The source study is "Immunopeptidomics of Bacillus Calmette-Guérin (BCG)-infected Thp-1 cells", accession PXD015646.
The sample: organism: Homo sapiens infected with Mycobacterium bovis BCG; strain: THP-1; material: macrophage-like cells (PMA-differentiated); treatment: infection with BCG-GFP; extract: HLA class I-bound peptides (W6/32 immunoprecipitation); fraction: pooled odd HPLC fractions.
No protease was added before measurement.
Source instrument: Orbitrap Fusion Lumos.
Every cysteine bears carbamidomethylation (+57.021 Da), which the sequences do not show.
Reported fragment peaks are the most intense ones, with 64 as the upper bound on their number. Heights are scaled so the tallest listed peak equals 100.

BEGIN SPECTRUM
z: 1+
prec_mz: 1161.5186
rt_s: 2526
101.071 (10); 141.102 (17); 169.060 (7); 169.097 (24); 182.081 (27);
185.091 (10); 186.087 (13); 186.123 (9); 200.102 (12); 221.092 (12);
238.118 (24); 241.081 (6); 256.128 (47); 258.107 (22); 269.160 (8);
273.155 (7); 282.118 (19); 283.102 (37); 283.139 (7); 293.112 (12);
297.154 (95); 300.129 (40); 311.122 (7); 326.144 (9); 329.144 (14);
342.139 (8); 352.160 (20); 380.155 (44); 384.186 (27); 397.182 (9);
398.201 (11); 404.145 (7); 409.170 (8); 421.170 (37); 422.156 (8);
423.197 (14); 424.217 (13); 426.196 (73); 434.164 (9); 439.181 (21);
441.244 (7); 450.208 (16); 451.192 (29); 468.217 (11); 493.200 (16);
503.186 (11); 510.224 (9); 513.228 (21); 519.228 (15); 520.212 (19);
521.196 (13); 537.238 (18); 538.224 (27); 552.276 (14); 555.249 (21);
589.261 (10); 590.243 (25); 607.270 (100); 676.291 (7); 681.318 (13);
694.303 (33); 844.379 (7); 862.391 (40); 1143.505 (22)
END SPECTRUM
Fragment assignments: a1 101.071, y1 182.081, b2 186.087, internal PAS-H2O 238.118, internal PAS 256.128, internal NPA 283.139, y2-H2O 293.112, internal PAQ 297.154, b3 300.129, y2 311.122, internal AQE 329.144, internal SPAQ 384.186, b4 397.182, y3-H2O 421.170, internal PASPA 424.217, internal PAQE 426.196, y3 439.181, b5-H2O 450.208, b5-NH3 451.192, b5 468.217, b6-H2O 537.238, b6-NH3 538.224, internal PASPAQ 552.276, b6 555.249, y5-H2O 589.261, y5-NH3 590.243, y5 607.270, y6-H2O 676.291, y6 694.303, y8-H2O 844.379, y8 862.391, precursor-H2O 1143.505
Peptide call: QGNPASPAQEY
How sure: 0.99
Modified residues: none
Monoisotopic mass: 1160.5098 Da
Precursor mass error: +1.3 ppm
Bonds covered: 8 of 10
Protein match: Proline-serine-threonine phosphatase-interacting protein 1 (PSTPIP1, O43586)
Observed mass: 1160.511 Da